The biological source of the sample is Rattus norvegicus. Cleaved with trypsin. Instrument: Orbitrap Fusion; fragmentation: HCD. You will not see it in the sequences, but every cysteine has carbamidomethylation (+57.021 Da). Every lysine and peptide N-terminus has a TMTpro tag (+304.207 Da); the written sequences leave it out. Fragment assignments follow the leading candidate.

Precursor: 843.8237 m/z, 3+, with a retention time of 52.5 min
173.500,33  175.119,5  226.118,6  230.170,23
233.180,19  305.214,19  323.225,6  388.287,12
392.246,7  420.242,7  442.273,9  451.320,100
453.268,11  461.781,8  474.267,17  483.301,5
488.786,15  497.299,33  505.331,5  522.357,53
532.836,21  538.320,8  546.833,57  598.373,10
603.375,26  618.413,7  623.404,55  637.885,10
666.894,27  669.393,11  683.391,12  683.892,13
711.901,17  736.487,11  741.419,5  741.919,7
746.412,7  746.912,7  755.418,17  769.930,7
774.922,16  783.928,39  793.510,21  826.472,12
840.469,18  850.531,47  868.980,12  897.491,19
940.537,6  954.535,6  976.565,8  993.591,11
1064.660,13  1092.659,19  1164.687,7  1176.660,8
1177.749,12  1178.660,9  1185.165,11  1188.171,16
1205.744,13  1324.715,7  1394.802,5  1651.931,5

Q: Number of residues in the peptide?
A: The peptide has 19 residues.

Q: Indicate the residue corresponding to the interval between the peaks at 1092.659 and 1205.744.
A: The distance between the peaks is 113.085, which fits the residue mass of leucine or isoleucine (L/I), 113.084.

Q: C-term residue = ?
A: The residue is lysine (K).

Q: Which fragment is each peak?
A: internal PQ at 226.118; whole tag at 305.214; b1 at 442.273; y1 at 451.320; b5-NH3^2+ at 453.268; b5^2+ at 461.781; b6-NH3^2+ at 488.786; b6^2+ at 497.299; y2-NH3 at 505.331; y2 at 522.357; b7-NH3^2+ at 538.320; b7^2+ at 546.833; b2 at 598.373; b8^2+ at 603.375; y3 at 623.404; b9^2+ at 683.391; b9^2+ M+1 at 683.892; b10^2+ at 711.901; y4 at 736.487; b11-H2O^2+ at 746.412; b11-H2O^2+ M+1 at 746.912; b11^2+ at 755.418; b12-H2O^2+ at 774.922; b12^2+ at 783.928; y5 at 793.510; b13^2+ at 840.469; y6 at 850.531; b14^2+ at 868.980; b15^2+ at 897.491; b6-NH3 at 976.565; b6 at 993.591; a7 at 1064.660; b7 at 1092.659; y10 at 1164.687; a8 at 1177.749; b8 at 1205.744; y11 at 1324.715

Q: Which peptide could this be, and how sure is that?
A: HRPQVAVICGSGLGGLTAK
Estimated probability: 0.99
Other contenders: nothing close

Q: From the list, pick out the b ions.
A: b1, b2, b5, b6, b7, b8, b9, b10, b11, b12, b13, b14 and b15.

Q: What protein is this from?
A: Purine nucleoside phosphorylase (Pnp, P85973), residues 23 to 41.